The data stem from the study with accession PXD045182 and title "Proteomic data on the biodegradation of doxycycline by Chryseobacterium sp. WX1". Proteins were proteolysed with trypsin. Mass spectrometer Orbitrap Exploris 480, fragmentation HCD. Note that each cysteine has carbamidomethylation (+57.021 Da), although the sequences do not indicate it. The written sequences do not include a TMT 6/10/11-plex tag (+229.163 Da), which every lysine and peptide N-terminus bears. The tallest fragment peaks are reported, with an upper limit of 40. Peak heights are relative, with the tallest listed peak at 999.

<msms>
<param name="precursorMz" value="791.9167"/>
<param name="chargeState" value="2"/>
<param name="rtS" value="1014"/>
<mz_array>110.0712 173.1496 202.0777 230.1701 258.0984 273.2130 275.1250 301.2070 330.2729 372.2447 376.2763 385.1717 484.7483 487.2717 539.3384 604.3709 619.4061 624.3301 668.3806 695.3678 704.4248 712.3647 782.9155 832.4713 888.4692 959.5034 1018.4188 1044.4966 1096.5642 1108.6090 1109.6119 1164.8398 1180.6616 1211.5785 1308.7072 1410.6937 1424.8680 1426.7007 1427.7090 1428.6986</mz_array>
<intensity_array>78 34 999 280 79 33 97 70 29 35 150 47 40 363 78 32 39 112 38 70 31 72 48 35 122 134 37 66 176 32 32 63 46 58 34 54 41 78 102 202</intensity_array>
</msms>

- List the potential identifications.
  AADHAGYEYK, 99%

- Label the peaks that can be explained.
  H immonium: 110.0712
tag ion: 230.1701
a1: 273.2130
b1: 301.2070
b2: 372.2447
y1: 376.2763
b3: 487.2717
y2: 539.3384
b4: 624.3301
y3: 668.3806
b5: 695.3678
prec-H2O 2+: 782.9155
y5: 888.4692
y6: 959.5034
b8: 1044.4966
y7: 1096.5642